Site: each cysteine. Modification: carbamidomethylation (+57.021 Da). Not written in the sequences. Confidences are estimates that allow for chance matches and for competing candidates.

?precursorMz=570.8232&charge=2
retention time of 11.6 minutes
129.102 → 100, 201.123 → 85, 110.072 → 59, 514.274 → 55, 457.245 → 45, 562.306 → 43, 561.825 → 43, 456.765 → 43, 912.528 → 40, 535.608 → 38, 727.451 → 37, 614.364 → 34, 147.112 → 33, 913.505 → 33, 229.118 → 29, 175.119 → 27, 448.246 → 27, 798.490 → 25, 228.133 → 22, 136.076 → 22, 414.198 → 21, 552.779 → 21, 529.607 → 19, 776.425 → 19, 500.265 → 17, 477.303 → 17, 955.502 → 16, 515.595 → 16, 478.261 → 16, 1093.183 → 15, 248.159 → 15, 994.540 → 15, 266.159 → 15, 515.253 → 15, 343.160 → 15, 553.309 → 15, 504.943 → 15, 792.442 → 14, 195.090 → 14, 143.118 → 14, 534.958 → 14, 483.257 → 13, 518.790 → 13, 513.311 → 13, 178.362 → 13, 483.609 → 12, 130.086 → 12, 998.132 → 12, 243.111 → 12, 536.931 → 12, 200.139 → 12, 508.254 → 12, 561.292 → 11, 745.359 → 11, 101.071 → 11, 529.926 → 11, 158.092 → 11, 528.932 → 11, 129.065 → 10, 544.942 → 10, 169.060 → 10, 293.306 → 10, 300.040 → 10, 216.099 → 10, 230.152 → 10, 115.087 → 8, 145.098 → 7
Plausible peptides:
- DLNALHKTTK (99%)
Monoisotopic mass: 1139.6299 Da
Mass error: +1.7 ppm
Bonds covered: 9 of 9
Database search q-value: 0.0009
Protein: Semenogelin-1 (SEMG1, P04279)
Taxon: Homo sapiens
Precursor neutral mass: 1139.632 Da
Order not fixed by the main ion series: none
Ion assignments:
ion	m/z
H immonium	110.07
y1-H2O	129.10
y1-NH3	130.09
y1	147.11
int LN-CO	200.14
a2	201.12
int LN	228.13
b2	229.12
y2-H2O	230.15
y2	248.16
int HK	266.16
b3	343.16
b4	414.20
y8-NH3 2+	448.25
y8 2+	456.77
y4	477.30
y9 2+	513.31
parent-H2O 2+	561.83
parent-NH3 2+	562.31
y5	614.36
y6	727.45
b7	792.44
y7	798.49
y8	912.53
b9	994.54

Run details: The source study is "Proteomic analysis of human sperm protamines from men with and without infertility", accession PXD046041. Source species: Homo sapiens. Recorded for this sample: material: sperm; extract: acid-extracted protamines, gel bands of protamine 1 and 2. Protease: trypsin. Spectrometer: Orbitrap Fusion Lumos.